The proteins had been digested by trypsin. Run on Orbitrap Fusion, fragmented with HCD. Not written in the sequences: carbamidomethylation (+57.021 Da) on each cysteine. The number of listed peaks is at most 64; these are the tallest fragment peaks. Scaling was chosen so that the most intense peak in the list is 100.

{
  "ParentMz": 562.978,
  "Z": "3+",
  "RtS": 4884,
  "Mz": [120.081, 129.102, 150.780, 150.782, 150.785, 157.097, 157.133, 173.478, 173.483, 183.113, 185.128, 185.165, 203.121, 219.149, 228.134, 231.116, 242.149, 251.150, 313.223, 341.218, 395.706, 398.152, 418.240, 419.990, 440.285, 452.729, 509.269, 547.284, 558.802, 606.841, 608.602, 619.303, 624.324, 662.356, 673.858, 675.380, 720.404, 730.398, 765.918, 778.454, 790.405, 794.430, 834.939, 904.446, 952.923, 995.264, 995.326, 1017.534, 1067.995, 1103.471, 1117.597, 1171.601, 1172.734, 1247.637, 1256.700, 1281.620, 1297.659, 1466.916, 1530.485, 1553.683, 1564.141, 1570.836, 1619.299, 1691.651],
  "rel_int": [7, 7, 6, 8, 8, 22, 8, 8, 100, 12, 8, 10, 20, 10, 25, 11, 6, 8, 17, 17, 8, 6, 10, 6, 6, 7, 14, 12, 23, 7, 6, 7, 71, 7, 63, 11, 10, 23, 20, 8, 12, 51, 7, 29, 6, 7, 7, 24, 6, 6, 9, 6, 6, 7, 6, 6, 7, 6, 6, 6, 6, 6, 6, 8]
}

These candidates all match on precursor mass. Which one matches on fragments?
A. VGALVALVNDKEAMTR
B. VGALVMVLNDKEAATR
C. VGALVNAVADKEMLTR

B, sequence VGALVMVLNDKEAATR. Ion types: b and y; matched: 10 for A, 20 for B and 10 for C.

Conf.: 0.99
Explained peaks: 624.324 [y11++] | 673.858 [y12++] | 794.430 [y15++] | 904.446 [y8] | 228.134 [b3] | 1017.534 [y9] | 730.398 [y13++] | 558.802 [y10++] | 157.097 [b2] | 203.121 [internal VM-CO] | 765.918 [y14++] | 341.218 [b4] | 313.223 [a4] | 509.269 [y9++] | 547.284 [y5] | 790.405 [y7] | 675.380 [y6] | 231.116 [internal VM] | 418.240 [y4] | 157.133 [internal AL-CO] | 395.706 [y7++] | 185.128 [internal AL] | 662.356 [b13-NH3++] | 129.102 [a2] | 1247.637 [y11] | 452.729 [y8++] | 1570.836 [y15-NH3] | 440.285 [b5] | 242.149 [internal GAL]